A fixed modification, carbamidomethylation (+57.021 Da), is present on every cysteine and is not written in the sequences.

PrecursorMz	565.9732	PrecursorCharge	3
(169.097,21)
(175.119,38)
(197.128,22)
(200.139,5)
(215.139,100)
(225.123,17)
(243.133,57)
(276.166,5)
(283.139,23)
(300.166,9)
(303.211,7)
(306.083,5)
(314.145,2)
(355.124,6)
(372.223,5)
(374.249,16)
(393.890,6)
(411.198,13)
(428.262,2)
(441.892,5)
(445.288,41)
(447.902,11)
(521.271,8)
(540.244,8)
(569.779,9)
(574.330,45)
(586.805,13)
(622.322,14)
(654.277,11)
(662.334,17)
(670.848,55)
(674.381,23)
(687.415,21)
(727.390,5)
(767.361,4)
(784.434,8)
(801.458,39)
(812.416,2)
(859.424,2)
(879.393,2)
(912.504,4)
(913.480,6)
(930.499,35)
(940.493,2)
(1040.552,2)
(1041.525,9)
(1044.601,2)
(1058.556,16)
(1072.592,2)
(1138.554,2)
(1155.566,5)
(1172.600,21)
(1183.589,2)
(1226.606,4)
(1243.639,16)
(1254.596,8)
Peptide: ELLPANQENLEAAKR
Posterior probability: 0.99
Mass error: +1.5 ppm | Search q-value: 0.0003 | Source protein: Inter-alpha-trypsin inhibitor heavy chain H3 isoform X1 (LOC106583443, A0A1S3P657) | Taxon: Salmo salar | Neutral mass: 1694.898 Da
Matched peaks: 169.10 = internal PA | 175.12 = y1 | 200.14 = internal AK | 215.14 = a2 | 225.12 = b2-H2O | 243.13 = b2 | 283.14 = internal PAN | 303.21 = y2 | 314.15 = internal ANQ | 374.25 = y3 | 411.20 = internal PANQ | 428.26 = y4-NH3 | 445.29 = y4 | 521.27 = y9-NH3++ | 540.24 = internal PANQE | 574.33 = y5 | 586.81 = y10++ | 622.32 = y11++ | 662.33 = y12-NH3++ | 670.85 = y12++ | 687.42 = y6 | 727.39 = y13++ | 784.43 = y7-NH3 | 801.46 = y7 | 913.48 = y8-NH3 | 930.50 = y8 | 1040.55 = y9-H2O | 1041.53 = y9-NH3 | 1058.56 = y9 | 1155.57 = y10-NH3 | 1172.60 = y10 | 1226.61 = y11-NH3 | 1243.64 = y11

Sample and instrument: Material from Salmo salar was analysed. Sample conditions: material: blood plasma. The proteins were cleaved with trypsin. Instrument = Q Exactive.